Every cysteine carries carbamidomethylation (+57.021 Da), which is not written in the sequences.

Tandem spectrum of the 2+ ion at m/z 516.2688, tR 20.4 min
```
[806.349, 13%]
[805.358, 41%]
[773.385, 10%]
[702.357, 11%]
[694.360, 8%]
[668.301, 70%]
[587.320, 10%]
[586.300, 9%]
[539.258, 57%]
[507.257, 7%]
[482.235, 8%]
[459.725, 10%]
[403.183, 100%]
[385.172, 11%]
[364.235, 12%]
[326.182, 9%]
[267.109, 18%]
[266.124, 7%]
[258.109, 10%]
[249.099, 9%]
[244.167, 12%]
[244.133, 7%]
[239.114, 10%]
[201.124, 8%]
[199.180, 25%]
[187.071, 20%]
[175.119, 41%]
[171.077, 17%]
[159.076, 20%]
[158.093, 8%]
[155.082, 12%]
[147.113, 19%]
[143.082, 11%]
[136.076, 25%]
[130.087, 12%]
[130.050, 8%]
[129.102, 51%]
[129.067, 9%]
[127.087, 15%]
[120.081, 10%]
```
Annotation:
* 175.119 = y1 +R
* 482.235 = y4 +GYS
* 539.258 = y5 +G
* 668.301 = y6 +E
* 805.358 = y7 +H
* 403.183 = y7^2
* 459.725 = y8^2 +I
* 364.235 = b3 +LIH
* 158.093 = y1-NH3
* 199.180 = a2
* 507.257 = prec-H2O^2
* 159.076 = int(EG-CO)
* 187.071 = int(EG)
* 239.114 = int(HE-CO)
* 249.099 = int(HE-H2O)
* 267.109 = int(HE)
* 136.076 = imm(Y)
Call: LIHEGGYSR
Confidence: high, 99%
Next best: none
Calculated mass: 1030.5196 Da
Matched intensity: 63%
Bond coverage: 6 of 8
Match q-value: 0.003
Neutral mass: 1030.523 Da
Order taken from the database: G6-S8

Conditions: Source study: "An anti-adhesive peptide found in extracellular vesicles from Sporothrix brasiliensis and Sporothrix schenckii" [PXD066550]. Species sampled: Sporothrix sp. The protease used was trypsin. The mass spectrometer used was Orbitrap Exploris 480, with HCD as the fragmentation method.